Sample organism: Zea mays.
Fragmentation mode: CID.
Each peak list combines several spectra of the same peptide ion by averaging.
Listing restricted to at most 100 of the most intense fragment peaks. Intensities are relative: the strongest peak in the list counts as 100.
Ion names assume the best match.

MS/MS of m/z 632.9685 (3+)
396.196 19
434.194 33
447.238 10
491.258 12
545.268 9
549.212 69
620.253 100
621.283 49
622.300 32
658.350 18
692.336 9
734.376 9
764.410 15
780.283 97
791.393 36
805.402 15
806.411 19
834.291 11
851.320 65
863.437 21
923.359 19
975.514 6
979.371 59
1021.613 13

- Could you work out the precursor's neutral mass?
  Using (m/z − 1.00728) × 3, the mass is 1895.884 Da.

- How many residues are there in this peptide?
  It has 19 residues.

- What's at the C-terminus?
  Arginine [R].

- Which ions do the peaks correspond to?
  620.253 = y6, 780.283 = y7, 549.212 = y5, 851.320 = y8, 979.371 = y10, 621.283 = int PAFSAF, 434.194 = y4, 658.350 = b7, 805.402 = b8, 834.291 = y8-NH3, 975.514 = b10

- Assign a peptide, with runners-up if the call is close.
  LAPAFSAFLGAAC[Carbamidomethyl]ADGSDR (near certain)